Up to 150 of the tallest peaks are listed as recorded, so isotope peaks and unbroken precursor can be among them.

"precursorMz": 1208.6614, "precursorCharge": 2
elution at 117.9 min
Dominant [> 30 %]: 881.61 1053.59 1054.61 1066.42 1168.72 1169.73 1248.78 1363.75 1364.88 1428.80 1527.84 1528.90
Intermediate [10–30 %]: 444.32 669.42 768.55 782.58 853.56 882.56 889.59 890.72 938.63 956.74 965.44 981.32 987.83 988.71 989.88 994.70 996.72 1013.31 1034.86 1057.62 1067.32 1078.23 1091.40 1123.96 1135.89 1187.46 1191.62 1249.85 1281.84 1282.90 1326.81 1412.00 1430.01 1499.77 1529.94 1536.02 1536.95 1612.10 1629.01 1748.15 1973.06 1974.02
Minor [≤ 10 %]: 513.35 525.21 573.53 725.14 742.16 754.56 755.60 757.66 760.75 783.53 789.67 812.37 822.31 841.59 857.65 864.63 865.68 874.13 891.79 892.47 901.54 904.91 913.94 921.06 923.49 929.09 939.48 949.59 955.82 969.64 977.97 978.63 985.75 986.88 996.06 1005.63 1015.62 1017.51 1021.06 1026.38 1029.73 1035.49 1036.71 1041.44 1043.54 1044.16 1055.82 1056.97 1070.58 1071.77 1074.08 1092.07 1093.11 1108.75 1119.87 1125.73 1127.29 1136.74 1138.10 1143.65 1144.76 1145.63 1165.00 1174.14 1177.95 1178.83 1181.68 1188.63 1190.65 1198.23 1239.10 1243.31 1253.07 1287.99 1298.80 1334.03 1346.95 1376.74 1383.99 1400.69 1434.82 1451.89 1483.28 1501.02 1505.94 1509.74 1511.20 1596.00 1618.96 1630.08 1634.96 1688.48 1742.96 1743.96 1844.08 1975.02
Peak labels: 444.32 = y4+, 513.35 = a5+, 573.53 = y5+, 669.42 = b6+, 754.56 = a7+, 768.55 = y14++, 782.58 = b7+, 783.53 = b7+ M+1, 853.56 = a8+, 864.63 = b8-NH3+, 865.68 = b8-NH3+ M+1, 881.61 = b8+, 882.56 = b8+ M+1, 889.59 = y8+, 890.72 = y8+ M+1, 938.63 = b9+, 939.48 = b9+ M+1, 1053.59 = b10+, 1054.61 = b10+ M+1, 1066.42 = y19++, 1123.96 = y20++, 1135.89 = b21++ or y10+, 1168.72 = b11+, 1169.73 = b11+ M+1, 1248.78 = y11+, 1249.85 = y11+ M+1, 1281.84 = b12+, 1282.90 = b12+ M+1, 1363.75 = y12+, 1364.88 = y12+ M+1, 1428.80 = b13+, 1527.84 = b14+, 1528.90 = b14+ M+1, 1629.01 = b15+, 1630.08 = b15+ M+1, 1634.96 = y15+, 1742.96 = b16+, 1743.96 = b16+ M+1, 1748.15 = y16+, 1844.08 = b17+, 1973.06 = b18+, 1974.02 = b18+ M+1
Proposed sequence: IGDRVQLVGDDLFVTNTEILAK
Confidence: very high, 99%
Could also be: none
Mods: none | Chemical formula: C107H178N28O35 | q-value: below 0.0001 | Organism: Staphylococcus aureus | Precursor neutral mass: 2415.308 Da

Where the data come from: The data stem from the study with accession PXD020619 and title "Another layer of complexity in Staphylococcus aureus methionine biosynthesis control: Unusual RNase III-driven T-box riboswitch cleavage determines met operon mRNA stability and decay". The sample was obtained from Staphylococcus aureus subsp. aureus str. Newman. Conditions of this sample: strain: Newman; material: cells; medium: chemically defined medium without methionine; treatment: methionine addition after methionine deprivation; dose: 10 mM methionine; time: 240 min after methionine addition; method: Orbitrap Elite, label-free. For digestion, trypsin was used. The experiment used CID for fragmentation. Low-resolution MS/MS; allow 0.5 m/z on fragment masses.